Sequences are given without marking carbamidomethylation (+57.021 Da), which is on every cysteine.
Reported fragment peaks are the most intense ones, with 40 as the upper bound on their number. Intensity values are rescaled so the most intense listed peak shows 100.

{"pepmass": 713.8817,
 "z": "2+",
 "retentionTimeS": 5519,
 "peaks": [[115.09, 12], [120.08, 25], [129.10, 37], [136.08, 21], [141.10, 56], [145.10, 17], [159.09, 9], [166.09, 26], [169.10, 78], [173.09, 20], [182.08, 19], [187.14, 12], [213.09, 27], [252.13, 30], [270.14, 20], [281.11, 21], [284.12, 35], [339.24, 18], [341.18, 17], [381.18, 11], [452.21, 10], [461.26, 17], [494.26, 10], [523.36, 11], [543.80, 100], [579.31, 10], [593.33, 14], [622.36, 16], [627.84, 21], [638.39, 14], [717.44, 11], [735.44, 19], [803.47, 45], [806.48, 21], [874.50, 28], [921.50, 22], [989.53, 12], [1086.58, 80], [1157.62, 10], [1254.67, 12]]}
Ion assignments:
immonium F: 120.08
internal-PA-28: 141.10
a(2): 145.10
y(1): 166.09
internal-PA: 169.10
b(2): 173.09
internal-PD: 213.09
b(3)-18: 252.13
b(3): 270.14
y(2): 281.11
internal-APD: 284.12
internal-PLK: 339.24
b(4): 341.18
internal-PAPD: 381.18
internal-PDAPL: 494.26
internal-PLKIA: 523.36
y(10)^2: 543.80
y(11)^2: 579.31
y(5): 593.33
internal-PDAPLK: 622.36
y(12)^2: 627.84
internal-PLKIAD: 638.39
y(7): 803.47
y(8): 874.50
y(9): 989.53
y(10): 1086.58
y(11): 1157.62
y(12): 1254.67
Possible sequences: {"ATPAPDAPLKIADF": 0.99}
Elemental formula: C66H103N15O20
Calculated monoisotopic mass: 1425.7504 Da
Matched intensity: 79%
Neutral mass: 1425.749 Da
Residues whose order the peaks leave open: A1-T2, P8-L9, K10-A12

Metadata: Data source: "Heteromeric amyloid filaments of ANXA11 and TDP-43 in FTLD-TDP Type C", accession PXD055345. Sample from Homo sapiens. Experimental condition: material: prefrontal cortex, sarkosyl-insoluble filament extract; clinical group: FTLD-TDP type C; extract: sarkosyl-insoluble, chymotrypsin digest; fraction: 3. Peptides were produced with chymotrypsin as the protease. The peptide ions were fragmented by HCD; the mass spectrometer was Q Exactive Plus.